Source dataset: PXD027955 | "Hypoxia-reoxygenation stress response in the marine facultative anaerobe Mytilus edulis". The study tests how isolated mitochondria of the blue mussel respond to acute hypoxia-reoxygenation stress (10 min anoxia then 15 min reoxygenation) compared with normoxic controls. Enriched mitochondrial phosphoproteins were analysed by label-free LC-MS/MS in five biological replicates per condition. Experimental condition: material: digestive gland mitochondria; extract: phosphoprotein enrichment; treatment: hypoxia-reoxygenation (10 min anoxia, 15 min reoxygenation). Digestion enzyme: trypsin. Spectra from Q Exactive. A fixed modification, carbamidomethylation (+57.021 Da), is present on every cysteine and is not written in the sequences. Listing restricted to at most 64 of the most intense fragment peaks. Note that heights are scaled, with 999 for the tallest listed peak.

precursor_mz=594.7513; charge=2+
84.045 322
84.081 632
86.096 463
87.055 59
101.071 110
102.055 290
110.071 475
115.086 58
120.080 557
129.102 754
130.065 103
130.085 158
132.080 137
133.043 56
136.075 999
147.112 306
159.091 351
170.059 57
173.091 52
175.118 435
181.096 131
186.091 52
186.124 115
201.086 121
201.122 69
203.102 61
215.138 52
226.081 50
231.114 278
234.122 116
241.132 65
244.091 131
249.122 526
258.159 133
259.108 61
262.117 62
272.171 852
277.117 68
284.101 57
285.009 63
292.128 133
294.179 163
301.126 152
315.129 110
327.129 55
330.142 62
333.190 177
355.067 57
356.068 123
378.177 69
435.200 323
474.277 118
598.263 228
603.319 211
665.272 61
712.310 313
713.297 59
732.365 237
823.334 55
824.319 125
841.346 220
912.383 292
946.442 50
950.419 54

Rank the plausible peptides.
EFAENYGCAK, 99%

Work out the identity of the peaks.
imm E-H2O: 84.05
imm K-NH3: 84.08
imm N: 87.06
a_1: 102.06
imm F: 120.08
y_1-H2O: 129.10
y_1-NH3: 130.09
imm C(cam): 133.04
imm Y: 136.08
y_1: 147.11
y_2-NH3: 201.12
a_2: 249.12
b_2-H2O: 259.11
b_2: 277.12
internal AEN: 315.13
b_3-H2O: 330.14
y_3: 378.18
y_4: 435.20
y_5: 598.26
y_6: 712.31
y_7-H2O: 823.33
y_7-NH3: 824.32
y_7: 841.35
y_8: 912.38